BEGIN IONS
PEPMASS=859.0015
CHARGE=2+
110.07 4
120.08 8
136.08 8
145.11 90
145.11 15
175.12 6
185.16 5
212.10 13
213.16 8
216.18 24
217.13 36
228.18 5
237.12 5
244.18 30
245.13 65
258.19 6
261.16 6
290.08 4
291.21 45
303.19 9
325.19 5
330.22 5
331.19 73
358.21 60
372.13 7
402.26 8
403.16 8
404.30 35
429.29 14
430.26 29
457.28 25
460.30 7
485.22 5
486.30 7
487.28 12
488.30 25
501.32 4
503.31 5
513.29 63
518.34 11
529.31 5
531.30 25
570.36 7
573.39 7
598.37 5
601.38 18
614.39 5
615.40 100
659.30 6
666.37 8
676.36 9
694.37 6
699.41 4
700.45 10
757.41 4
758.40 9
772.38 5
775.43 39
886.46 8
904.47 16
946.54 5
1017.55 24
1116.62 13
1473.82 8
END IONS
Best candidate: [iTRAQ4plex]-VPFLVLEC[Carbamidomethyl]PNLK[iTRAQ4plex]
P(correct): 0.99
Mods: an iTRAQ 4-plex tag on the N-terminus, carbamidomethylation on C8 and an iTRAQ 4-plex tag on K12
Formula: C75[13C]6H133N17[15N]2O19S
Theoretical neutral mass: 1715.9888 Da
Precursor error: -0.2 ppm
Intensity explained: 57%
Cleavages seen: 10 of 11
Species: Mus musculus
Order taken from the database: P2-F3
Fragment ions:
120.08 Imm-F
145.11 cleaved tag
216.18 a1
244.18 b1
291.21 y1
325.19 internal PNL
358.21 internal PFL
372.13 internal C[Carbamidomethyl]PN
403.16 internal LEC[Carbamidomethyl]
404.30 y2
457.28 internal PFLV
460.30 a3
485.22 internal C[Carbamidomethyl]PNL
488.30 b3
501.32 y3-NH3
518.34 y3
570.36 internal PFLVL
573.39 a4
598.37 y4-NH3
601.38 b4
615.40 y4
699.41 internal PFLVLE
700.45 b5
758.40 y5-NH3
775.43 y5
886.46 y6-H2O
904.47 y6
1017.55 y7
1116.62 y8
1473.82 y11

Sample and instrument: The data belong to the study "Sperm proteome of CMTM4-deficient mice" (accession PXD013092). Sample: Mus musculus. Sample conditions: material: sperm; itraq mix: Cmtm4 knockout and wild type. The enzyme used for digestion was trypsin. The experiment used Q Exactive as its mass spectrometer.